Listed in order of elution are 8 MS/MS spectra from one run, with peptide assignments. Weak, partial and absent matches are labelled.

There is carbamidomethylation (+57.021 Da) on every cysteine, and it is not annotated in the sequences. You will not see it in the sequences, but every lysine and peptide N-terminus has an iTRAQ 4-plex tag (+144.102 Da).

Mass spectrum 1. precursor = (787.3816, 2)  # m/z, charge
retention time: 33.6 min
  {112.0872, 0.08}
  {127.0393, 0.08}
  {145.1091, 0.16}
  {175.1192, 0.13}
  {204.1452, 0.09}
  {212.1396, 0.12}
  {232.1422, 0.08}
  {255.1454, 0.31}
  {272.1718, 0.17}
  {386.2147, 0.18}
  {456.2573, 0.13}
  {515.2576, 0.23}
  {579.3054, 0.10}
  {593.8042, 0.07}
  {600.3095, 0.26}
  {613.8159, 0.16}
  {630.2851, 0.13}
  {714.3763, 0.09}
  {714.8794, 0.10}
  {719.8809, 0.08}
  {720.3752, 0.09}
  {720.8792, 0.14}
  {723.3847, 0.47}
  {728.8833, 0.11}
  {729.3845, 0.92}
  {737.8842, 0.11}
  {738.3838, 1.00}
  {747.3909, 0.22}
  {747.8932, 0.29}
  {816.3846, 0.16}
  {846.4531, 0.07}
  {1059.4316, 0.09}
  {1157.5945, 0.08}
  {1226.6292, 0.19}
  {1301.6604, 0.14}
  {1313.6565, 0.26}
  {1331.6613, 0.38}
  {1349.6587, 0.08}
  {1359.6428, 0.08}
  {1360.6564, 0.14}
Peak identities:
| m/z | ion |
|---|---|
| 175.1192 | y(1) |
| 272.1718 | y(2) |
| 456.2573 | y(4) |
| 600.3095 | y(6) |
| 816.3846 | y(8) |
| 232.1422 | b(1) |
| 255.1454 | y(2)-NH3 |
| 1157.5945 | y(10)-H3PO4 |
| 579.3054 | y(10)-H3PO4 2+ |
| 1301.6604 | b(11)-H3PO4 |
| 204.1452 | a(1) |
| 738.3838 | parent-H3PO4 2+ |
| 112.0872 | Imm-R-NH3 |
| 145.1091 | whole tag |
Best match: SSS[Phospho]KSEGSPSPR (prob. 0.90); or SSSKS[Phospho]EGSPSPR (prob. 0.05)
Positional isomers that this scan does not fully resolve.
Molecular formula: C55[13C]6H105N18[15N]2O26P

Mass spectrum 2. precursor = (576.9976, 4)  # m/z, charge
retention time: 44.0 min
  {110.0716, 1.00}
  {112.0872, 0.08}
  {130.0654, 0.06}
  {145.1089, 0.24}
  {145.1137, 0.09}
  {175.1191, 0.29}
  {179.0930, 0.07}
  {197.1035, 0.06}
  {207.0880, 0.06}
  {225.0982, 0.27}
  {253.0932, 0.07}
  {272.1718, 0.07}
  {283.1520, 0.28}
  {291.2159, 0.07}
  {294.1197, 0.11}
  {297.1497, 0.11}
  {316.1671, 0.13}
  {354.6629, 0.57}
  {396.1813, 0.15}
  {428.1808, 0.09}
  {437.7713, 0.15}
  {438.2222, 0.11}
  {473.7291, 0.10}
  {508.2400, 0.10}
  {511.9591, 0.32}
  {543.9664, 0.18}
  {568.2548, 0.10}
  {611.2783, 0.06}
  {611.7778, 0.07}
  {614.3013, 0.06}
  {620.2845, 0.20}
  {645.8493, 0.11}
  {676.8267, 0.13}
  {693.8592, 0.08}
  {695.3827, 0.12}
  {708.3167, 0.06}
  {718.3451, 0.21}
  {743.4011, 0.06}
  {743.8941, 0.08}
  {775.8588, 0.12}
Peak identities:
| m/z | ion |
|---|---|
| 175.1191 | y(1) |
| 316.1671 | y(5) 2+ |
| 473.7291 | y(7) 2+ |
| 297.1497 | b(4) 2+ |
| 708.3167 | b(5) |
| 354.6629 | b(5) 2+ |
| 428.1808 | b(6) 2+ |
| 614.3013 | y(5)-NH3 |
| 508.2400 | y(8)-H3PO4 2+ |
| 620.2845 | y(10)-H3PO4 2+ |
| 676.8267 | y(11)-H3PO4 2+ |
| 438.2222 | b(3)-H2O |
| 197.1035 | int SH-CO |
| 207.0880 | int SH-H2O |
| 225.0982 | int SH |
| 253.0932 | int HD |
| 110.0716 | Imm-H |
| 112.0872 | Imm-R-NH3 |
| 145.1089 | whole tag |
Best match: HSSHDM[Oxidation]LSHS[Phospho]WEGNRER (prob. 0.85); or HSSHDM[Oxidation]LS[Phospho]HSWEGNRER (prob. 0.10)
Positional isomers that this scan does not fully resolve.
Molecular formula: C88[13C]3H138N32[15N]O34PS

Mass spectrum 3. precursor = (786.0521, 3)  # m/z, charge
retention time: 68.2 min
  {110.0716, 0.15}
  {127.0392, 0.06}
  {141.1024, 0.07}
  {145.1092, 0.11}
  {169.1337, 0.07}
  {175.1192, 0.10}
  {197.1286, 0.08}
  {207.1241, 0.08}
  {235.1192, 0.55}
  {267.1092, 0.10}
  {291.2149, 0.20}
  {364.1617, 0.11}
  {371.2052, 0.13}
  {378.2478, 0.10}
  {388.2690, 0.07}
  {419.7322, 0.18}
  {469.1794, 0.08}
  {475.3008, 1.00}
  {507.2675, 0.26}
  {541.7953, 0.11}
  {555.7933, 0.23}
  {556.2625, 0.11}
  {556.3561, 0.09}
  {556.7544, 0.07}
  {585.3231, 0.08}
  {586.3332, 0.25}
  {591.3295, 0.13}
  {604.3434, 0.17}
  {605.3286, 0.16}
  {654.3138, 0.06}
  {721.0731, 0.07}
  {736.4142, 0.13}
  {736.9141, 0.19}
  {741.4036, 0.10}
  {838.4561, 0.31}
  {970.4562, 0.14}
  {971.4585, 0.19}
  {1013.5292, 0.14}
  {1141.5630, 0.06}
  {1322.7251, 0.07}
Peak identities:
| m/z | ion |
|---|---|
| 291.2149 | y(1) |
| 378.2478 | y(2) |
| 475.3008 | y(3) |
| 604.3434 | y(4) |
| 741.4036 | y(5) |
| 371.2052 | y(5) 2+ |
| 838.4561 | y(6) |
| 419.7322 | y(6) 2+ |
| 970.4562 | y(14) 2+ |
| 586.3332 | y(4)-H2O |
| 654.3138 | b(10)-H3PO4 2+ |
| 169.1337 | int PV-CO |
| 197.1286 | int PV |
| 207.1241 | int PH-CO |
| 235.1192 | int PH |
| 267.1092 | int HE |
| 364.1617 | int PHE |
| 110.0716 | Imm-H |
| 145.1092 | whole tag |
Best match: ANSKS[Phospho]EGS[Phospho]PVLPHEPSK (prob. 0.45); or ANS[Phospho]KSEGS[Phospho]PVLPHEPSK (prob. 0.40); or ANS[Phospho]KS[Phospho]EGSPVLPHEPSK (prob. 0.15)
Positional isomers that this scan does not fully resolve.

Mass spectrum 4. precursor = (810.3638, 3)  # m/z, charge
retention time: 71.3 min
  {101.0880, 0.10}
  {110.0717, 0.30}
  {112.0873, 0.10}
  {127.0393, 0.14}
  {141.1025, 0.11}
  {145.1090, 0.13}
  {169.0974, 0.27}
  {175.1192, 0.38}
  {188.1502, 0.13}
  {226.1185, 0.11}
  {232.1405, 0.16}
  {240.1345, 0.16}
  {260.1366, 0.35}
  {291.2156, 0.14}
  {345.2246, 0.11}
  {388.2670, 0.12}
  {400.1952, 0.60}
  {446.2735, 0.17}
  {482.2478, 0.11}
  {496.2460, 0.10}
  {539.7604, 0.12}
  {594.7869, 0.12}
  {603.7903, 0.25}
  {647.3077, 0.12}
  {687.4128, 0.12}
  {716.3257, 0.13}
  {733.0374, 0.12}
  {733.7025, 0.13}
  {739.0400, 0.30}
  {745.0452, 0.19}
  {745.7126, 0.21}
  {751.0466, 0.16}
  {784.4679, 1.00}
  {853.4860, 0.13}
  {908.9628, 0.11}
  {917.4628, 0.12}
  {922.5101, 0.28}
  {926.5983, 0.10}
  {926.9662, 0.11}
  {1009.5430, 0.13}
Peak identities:
| m/z | ion |
|---|---|
| 175.1192 | y(1) |
| 232.1405 | y(2) |
| 345.2246 | y(3) |
| 446.2735 | y(4) |
| 687.4128 | y(7) |
| 784.4679 | y(8) |
| 260.1366 | b(1) |
| 853.4860 | y(9)-H3PO4 |
| 917.4628 | y(19)-H3PO4 2+ |
| 400.1952 | b(3)-H3PO4 |
| 496.2460 | b(9)-H3PO4 2+ |
| 539.7604 | b(10)-H3PO4 2+ |
| 603.7903 | b(11)-H3PO4 2+ |
| 647.3077 | b(12)-H3PO4 2+ |
| 226.1185 | int PGA |
| 110.0717 | Imm-H |
| 112.0873 | Imm-R-NH3 |
| 145.1090 | whole tag |
Best match: DAS[Phospho]PGRGSHSQSSS[Phospho]PGALTLGR (prob. 0.95)
Molecular formula: C89[13C]3H155N32[15N]O40P2

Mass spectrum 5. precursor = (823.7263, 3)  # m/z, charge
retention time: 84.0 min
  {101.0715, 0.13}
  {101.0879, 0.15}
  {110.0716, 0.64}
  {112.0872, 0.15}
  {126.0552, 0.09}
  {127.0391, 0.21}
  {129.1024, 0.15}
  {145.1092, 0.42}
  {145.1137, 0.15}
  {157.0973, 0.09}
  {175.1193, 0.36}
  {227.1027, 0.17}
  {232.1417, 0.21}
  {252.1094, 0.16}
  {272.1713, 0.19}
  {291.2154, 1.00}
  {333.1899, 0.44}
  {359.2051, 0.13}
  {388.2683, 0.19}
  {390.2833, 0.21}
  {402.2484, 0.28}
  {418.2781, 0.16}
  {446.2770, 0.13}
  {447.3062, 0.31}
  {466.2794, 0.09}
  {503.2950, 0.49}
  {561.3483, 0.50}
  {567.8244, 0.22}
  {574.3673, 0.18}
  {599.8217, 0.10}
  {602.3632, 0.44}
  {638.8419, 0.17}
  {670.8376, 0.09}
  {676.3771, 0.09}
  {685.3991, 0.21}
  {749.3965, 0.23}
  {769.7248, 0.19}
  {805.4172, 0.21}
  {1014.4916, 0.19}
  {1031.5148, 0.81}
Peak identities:
| m/z | ion |
|---|---|
| 291.2154 | y(1) |
| 390.2833 | y(2) |
| 447.3062 | y(3) |
| 561.3483 | y(4) |
| 676.3771 | y(5) |
| 805.4172 | y(6) |
| 1031.5148 | y(8) |
| 232.1417 | b(1) |
| 333.1899 | b(2) |
| 446.2770 | b(3) |
| 503.2950 | b(4) |
| 602.3632 | b(5) |
| 749.3965 | b(6) |
| 1014.4916 | y(8)-NH3 |
| 685.3991 | b(6)-CH4SO |
| 670.8376 | b(12)-H3PO4 2+ |
| 418.2781 | a(3) |
| 574.3673 | a(5) |
| 129.1024 | int GV-CO |
| 157.0973 | int GV |
| 227.1027 | int PE |
| 252.1094 | int HN |
| 110.0716 | Imm-H |
| 145.1092 | whole tag |
Best match: STIGVM[Oxidation]VTAS[Phospho]HNPEEDNGVK (prob. 0.55); or STIGVM[Oxidation]VT[Phospho]ASHNPEEDNGVK (prob. 0.45)
Positional isomers that this scan does not fully resolve.

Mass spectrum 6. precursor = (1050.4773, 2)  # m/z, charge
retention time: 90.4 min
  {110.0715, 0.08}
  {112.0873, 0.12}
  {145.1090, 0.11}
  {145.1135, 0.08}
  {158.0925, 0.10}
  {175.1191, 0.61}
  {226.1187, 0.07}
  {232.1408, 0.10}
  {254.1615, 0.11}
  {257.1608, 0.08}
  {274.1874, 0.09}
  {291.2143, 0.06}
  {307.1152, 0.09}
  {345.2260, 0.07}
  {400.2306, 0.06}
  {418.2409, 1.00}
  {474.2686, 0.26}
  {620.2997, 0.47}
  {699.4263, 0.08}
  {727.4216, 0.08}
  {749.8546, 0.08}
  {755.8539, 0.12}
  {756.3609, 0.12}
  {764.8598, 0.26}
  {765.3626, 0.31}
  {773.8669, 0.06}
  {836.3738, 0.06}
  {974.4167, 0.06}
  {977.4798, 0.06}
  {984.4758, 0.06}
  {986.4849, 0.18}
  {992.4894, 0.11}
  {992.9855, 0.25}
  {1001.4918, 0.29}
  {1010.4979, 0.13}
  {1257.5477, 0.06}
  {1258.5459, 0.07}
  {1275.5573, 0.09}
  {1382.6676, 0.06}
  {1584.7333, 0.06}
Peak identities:
| m/z | ion |
|---|---|
| 175.1191 | y(1) |
| 274.1874 | y(2) |
| 418.2409 | y(4) |
| 620.2997 | y(6) |
| 836.3738 | y(8) |
| 232.1408 | b(1) |
| 345.2260 | b(2) |
| 474.2686 | b(3) |
| 727.4216 | b(5) |
| 158.0925 | y(1)-NH3 |
| 257.1608 | y(2)-NH3 |
| 400.2306 | y(4)-H2O |
| 1275.5573 | y(12)-H3PO4 |
| 764.8598 | y(14)-H3PO4 2+ |
| 1584.7333 | b(13)-H3PO4 |
| 699.4263 | a(5) |
| 1001.4918 | parent-H3PO4 2+ |
| 254.1615 | int PR |
| 112.0873 | Imm-R-NH3 |
| 145.1090 | whole tag |
| 765.3626 | y(14)-H3PO4 2+ iso1 |
Best match: SLEPRPWSS[Phospho]TDSDGSVR (prob. 0.60); or SLEPRPWS[Phospho]STDSDGSVR (prob. 0.35)
Positional isomers that this scan does not fully resolve.

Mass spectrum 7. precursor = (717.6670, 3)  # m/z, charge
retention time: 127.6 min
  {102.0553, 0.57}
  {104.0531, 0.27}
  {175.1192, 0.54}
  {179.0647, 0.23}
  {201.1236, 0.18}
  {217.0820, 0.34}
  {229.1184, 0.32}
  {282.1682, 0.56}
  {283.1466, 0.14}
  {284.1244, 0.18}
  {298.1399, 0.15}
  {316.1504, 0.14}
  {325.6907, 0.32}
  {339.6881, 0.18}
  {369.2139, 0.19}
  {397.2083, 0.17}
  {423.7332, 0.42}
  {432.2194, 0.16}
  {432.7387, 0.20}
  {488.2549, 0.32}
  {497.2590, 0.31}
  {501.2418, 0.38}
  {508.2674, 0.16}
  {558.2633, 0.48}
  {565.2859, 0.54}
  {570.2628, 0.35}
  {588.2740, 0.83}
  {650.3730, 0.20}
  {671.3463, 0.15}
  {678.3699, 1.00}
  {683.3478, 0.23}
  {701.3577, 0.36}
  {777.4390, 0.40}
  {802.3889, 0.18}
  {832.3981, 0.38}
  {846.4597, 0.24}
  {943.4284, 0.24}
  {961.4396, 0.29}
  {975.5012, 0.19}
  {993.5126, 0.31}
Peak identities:
| m/z | ion |
|---|---|
| 175.1192 | y(1) |
| 432.2194 | y(3) |
| 282.1682 | b(1) |
| 508.2674 | b(3) |
| 565.2859 | b(4) |
| 283.1466 | b(4) 2+ |
| 678.3699 | b(5) |
| 339.6881 | b(5) 2+ |
| 777.4390 | b(6) |
| 432.7387 | b(7) 2+ |
| 993.5126 | b(8) |
| 497.2590 | b(8) 2+ |
| 501.2418 | y(4)-H3PO4 |
| 588.2740 | y(5)-H3PO4 |
| 701.3577 | y(6)-H3PO4 |
| 832.3981 | y(7)-H3PO4 |
| 961.4396 | y(8)-H3PO4 |
| 846.4597 | b(7)-H2O |
| 423.7332 | b(7)-H2O 2+ |
| 975.5012 | b(8)-H2O |
| 488.2549 | b(8)-H2O 2+ |
| 650.3730 | a(5) |
| 201.1236 | int LS |
| 217.0820 | int SE |
| 229.1184 | int EV |
| 284.1244 | int PEG |
| 298.1399 | int VSE-H2O |
| 316.1504 | int VSE |
| 397.2083 | int PEGI |
| 102.0553 | Imm-E |
| 104.0531 | Imm-M |
Best match: HPEGIVSEVEMLSS[Phospho]QER (prob. 0.95)
Molecular formula: C84[13C]3H144N24[15N]O34PS | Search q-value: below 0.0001

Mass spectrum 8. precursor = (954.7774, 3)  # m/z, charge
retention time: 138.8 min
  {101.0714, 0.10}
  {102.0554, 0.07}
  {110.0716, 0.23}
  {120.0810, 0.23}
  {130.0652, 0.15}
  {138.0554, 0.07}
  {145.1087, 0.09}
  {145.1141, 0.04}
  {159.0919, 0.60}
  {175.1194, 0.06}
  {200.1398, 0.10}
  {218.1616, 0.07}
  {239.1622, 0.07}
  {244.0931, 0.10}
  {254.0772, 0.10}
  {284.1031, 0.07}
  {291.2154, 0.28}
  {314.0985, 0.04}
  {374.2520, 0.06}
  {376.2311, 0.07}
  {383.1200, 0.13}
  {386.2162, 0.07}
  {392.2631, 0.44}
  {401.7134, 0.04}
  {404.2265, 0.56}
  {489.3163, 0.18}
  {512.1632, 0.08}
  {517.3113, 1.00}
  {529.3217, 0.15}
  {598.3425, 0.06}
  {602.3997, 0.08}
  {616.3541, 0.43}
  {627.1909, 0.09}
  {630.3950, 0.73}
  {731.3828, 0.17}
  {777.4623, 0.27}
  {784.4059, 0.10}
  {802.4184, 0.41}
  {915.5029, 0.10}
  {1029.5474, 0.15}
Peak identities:
| m/z | ion |
|---|---|
| 291.2154 | y(1) |
| 392.2631 | y(2) |
| 529.3217 | y(3) |
| 616.3541 | y(4) |
| 731.3828 | y(5) |
| 802.4184 | y(6) |
| 401.7134 | y(6) 2+ |
| 915.5029 | y(7) |
| 1029.5474 | y(8) |
| 404.2265 | b(3) |
| 517.3113 | b(4) |
| 630.3950 | b(5) |
| 777.4623 | b(6) |
| 374.2520 | y(2)-H2O |
| 598.3425 | y(4)-H2O |
| 784.4059 | y(6)-H2O |
| 386.2162 | b(3)-H2O |
| 218.1616 | a(1) |
| 376.2311 | a(3) |
| 489.3163 | a(4) |
| 602.3997 | a(5) |
| 244.0931 | int DQ |
| 101.0714 | Imm-Q |
| 102.0554 | Imm-E |
| 110.0716 | Imm-H |
| 120.0810 | Imm-F |
| 159.0919 | Imm-W |
| 145.1087 | whole tag |
Best match: TSALLFSS[Phospho]DEEDQWNIADSHTK (prob. 0.50); or TSALLFS[Phospho]SDEEDQWNIADSHTK (prob. 0.50)
Positional isomers that this scan does not fully resolve.

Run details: Organism of origin: Mus musculus. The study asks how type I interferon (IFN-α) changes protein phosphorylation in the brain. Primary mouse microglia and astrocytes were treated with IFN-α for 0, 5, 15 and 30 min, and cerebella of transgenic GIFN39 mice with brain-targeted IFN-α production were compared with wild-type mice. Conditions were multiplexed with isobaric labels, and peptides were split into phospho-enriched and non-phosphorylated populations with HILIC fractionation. The sample: material: primary astrocytes; extract: singly phosphorylated peptides; fraction: 2. The digest was prepared with trypsin. The instrument was Q Exactive.